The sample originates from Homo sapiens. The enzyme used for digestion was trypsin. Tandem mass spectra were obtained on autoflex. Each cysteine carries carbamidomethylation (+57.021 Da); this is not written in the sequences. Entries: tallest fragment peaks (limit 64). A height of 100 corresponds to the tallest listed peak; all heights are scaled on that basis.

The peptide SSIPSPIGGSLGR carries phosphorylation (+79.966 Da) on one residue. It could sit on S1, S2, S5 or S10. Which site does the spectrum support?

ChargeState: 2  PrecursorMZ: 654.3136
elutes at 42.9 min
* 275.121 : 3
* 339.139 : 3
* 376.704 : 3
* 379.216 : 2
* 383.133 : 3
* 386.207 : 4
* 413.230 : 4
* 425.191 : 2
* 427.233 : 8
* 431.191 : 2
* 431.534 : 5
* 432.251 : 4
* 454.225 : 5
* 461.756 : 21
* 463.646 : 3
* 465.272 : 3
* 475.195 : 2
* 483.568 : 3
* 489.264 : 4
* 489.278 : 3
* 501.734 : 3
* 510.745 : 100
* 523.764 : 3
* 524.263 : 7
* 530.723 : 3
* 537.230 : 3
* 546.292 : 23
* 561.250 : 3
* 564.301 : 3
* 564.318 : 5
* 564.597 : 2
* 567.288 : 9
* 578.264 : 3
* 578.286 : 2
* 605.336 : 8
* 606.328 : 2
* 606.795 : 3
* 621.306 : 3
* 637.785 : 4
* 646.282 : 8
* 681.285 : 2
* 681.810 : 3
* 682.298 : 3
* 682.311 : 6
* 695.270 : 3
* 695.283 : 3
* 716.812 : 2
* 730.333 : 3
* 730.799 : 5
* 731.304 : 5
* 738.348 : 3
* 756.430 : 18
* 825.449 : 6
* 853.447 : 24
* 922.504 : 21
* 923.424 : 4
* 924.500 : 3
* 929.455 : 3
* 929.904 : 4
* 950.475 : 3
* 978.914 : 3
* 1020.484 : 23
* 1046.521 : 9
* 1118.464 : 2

Modified at S5: SSIPS(+79.97)PIGGSLGR. The ions y10 2+ at 510.745, y11 2+ at 567.288 and y10 at 1020.484 fit S5 and not S2. The modification must be on S5, not on S1, to fit y10 2+ at 510.745, y11 2+ at 567.288 and y10 at 1020.484. y4 at 432.251, y6 at 546.292 and y8 at 756.430 can be matched with the modification on S5, but not with it on S10.

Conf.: almost certain, 99%
Fragment assignments: 413.230 [y9-H3PO4 2+], 432.251 [y4], 454.225 [b5-H3PO4], 461.756 [y10-H3PO4 2+], 475.195 [int(IPS(+79.97)P)], 489.278 [y5], 501.734 [y10-H2O 2+], 510.745 [y10 2+], 546.292 [y6], 567.288 [y11 2+], 605.336 [parent-H3PO4 2+], 756.430 [y8], 825.449 [y9-H3PO4], 922.504 [y10-H3PO4], 923.424 [y9], 1020.484 [y10]